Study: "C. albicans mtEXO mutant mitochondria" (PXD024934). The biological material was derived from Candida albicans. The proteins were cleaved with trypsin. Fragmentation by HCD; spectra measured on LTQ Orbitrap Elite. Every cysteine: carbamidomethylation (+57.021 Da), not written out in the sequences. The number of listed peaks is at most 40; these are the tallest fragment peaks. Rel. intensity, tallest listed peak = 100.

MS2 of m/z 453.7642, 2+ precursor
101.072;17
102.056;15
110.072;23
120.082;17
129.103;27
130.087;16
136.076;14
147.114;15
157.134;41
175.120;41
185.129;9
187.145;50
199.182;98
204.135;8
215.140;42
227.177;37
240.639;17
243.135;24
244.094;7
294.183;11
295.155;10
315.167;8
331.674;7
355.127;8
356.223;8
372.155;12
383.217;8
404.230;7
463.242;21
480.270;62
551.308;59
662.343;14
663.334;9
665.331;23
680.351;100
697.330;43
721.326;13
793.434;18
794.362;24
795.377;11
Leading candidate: LLEAPAHR (almost certain)
Molecular formula: C40H67N13O11
Error: +6.1 ppm
Share of listed intensity explained: 61%
Bonds covered: 6 of 7
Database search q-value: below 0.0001
Precursor neutral mass: 905.514 Da
Order taken from the database: A6-H7
Peak assignments: y1 (175.120), y3 (383.217), y4 (480.270), y4²⁺ (240.639), y5 (551.308), y6 (680.351), y7 (793.434), b2 (227.177), b3 (356.223), y2-NH3 (295.155), y4-NH3 (463.242), y6-H2O (662.343), y6-H2O²⁺ (331.674), a2 (199.182), int(LE-CO) (215.140), int(LE) (243.135), imm E (102.056), imm H (110.072)